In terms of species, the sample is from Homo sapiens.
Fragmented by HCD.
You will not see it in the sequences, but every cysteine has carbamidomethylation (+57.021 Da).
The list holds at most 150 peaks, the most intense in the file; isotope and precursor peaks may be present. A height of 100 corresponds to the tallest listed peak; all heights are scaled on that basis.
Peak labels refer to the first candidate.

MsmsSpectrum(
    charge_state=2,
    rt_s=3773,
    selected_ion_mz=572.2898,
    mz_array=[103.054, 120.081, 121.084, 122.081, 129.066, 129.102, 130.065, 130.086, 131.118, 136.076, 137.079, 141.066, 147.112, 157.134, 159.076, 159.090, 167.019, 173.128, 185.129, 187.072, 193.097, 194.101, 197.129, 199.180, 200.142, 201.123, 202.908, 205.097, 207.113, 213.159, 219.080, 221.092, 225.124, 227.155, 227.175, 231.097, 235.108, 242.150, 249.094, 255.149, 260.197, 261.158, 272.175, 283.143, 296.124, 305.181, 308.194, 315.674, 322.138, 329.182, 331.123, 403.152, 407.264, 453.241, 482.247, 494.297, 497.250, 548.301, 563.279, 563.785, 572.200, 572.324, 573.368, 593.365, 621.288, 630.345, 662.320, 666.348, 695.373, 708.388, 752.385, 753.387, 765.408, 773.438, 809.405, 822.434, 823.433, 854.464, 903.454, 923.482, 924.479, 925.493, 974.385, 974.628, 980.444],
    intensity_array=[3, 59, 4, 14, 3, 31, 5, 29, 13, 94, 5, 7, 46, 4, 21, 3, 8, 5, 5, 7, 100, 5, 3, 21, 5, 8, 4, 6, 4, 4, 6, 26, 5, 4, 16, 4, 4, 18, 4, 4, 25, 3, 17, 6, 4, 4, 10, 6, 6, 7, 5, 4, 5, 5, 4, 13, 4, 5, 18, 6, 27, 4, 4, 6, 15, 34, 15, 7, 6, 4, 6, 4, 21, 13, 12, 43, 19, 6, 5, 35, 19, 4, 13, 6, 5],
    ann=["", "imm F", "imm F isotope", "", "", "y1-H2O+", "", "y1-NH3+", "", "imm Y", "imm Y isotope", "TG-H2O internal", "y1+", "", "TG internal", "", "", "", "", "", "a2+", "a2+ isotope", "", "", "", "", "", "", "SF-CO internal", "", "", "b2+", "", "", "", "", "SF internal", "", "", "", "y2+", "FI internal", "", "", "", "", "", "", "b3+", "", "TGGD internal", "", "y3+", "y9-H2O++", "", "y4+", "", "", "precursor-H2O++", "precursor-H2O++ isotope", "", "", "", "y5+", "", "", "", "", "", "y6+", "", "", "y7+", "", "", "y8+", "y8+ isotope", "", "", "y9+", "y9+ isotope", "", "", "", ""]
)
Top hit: GYTGGDVSFIK (99%)
Modified residues: none | Molecular formula: C52H78N12O17 | Theoretical neutral mass: 1142.5608 Da | Error: +3.7 ppm | Bond coverage: 9 of 10 | Stretches of unproven order: G1-Y2